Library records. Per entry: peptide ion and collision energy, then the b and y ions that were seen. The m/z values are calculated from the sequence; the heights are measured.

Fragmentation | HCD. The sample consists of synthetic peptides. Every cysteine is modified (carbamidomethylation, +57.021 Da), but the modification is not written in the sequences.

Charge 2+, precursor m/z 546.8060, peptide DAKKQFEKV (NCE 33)
187.071, 10 b(2); 246.181, 62 y(2); 315.166, 10 b(3); 375.224, 5 y(3); 443.261, 8 b(4); 453.774, 37 y(7)^2+; 488.267, 100 b(8)^2+; 489.293, 54 y(8)^2+; 522.292, 14 y(4); 571.320, 25 b(5)
650.351, 17 y(5); 718.388, 15 b(6); 778.446, 55 y(6); 847.431, 63 b(7); 906.541, 12 y(7)

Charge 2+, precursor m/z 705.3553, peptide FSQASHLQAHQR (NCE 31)
175.119, 35 y(1); 303.178, 30 y(2); 363.166, 21 b(3); 434.203, 11 b(4); 440.236, 36 y(3); 445.241, 39 y(7)^2+; 488.757, 23 y(8)^2+; 511.274, 53 y(4); 524.276, 39 y(9)^2+; 588.305, 30 y(10)^2+
631.821, 80 y(11)^2+; 639.332, 74 y(5); 658.294, 25 b(6); 752.416, 99 y(6); 771.378, 26 b(7); 889.475, 82 y(7); 899.437, 18 b(8); 970.474, 18 b(9); 976.507, 100 y(8); 1047.544, 75 y(9)
1107.533, 11 b(10); 1175.603, 20 y(10); 1235.592, 10 b(11)

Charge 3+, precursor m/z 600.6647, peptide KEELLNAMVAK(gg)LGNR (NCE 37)
175.119, 16 y(1); 258.145, 4 b(2); 289.162, 4 y(2); 307.181, 1 b(5)^2+; 346.183, 38 y(3); 351.206, 7 y(5)^2+; 364.203, 5 b(6)^2+; 386.725, 5 y(6)^2+; 387.187, 3 b(3); 399.721, 8 b(7)^2+
436.259, 2 y(7)^2+; 459.267, 60 y(4); 500.271, 14 b(4); 613.356, 17 b(5); 701.405, 44 y(5); 727.398, 22 b(6); 772.442, 100 y(6); 798.436, 41 b(7); 836.446, 2 y(14)^2+; 871.511, 61 y(7)
929.476, 20 b(8); 1002.551, 17 y(8); 1028.544, 4 b(9); 1073.588, 7 y(9); 1099.582, 4 b(10); 1187.631, 5 y(10)

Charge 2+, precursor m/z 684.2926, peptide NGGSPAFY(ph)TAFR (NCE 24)
172.072, 8 b(2); 175.119, 4 y(1); 229.093, 11 b(3); 316.125, 33 b(4); 322.187, 3 y(2); 393.224, 1 y(3); 484.215, 2 b(6); 494.272, 5 y(4); 526.734, 100 y(8)^2+; 570.250, 17 y(9)^2+
598.760, 2 y(10)^2+; 627.271, 4 y(11)^2+; 737.302, 13 y(5); 884.370, 16 y(6); 955.407, 9 y(7); 1052.460, 87 y(8); 1139.492, 7 y(9); 1196.514, 3 y(10)

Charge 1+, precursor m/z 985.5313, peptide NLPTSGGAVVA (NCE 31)
228.134, 18 b(2); 325.187, 11 b(3); 513.267, 4 b(5); 560.304, 5 y(7); 570.288, 100 b(6); 627.310, 6 b(7); 698.347, 36 b(8); 758.404, 56 y(9); 797.415, 38 b(9); 896.484, 11 b(10)

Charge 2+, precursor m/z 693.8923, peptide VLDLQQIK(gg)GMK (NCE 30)
147.113, 26 y(1); 213.160, 39 b(2); 278.153, 5 y(2); 328.187, 79 b(3); 335.175, 40 y(3); 441.271, 9 b(4); 473.761, 7 y(7)^2+; 530.303, 13 y(8)^2+; 569.329, 6 b(5); 577.313, 48 y(4)
587.816, 16 y(9)^2+; 644.358, 20 y(10)^2+; 690.397, 33 y(5); 697.388, 10 b(6); 818.455, 47 y(6); 946.514, 61 y(7); 1052.610, 8 b(8); 1059.598, 28 y(8); 1174.625, 100 y(9); 1287.709, 5 y(10)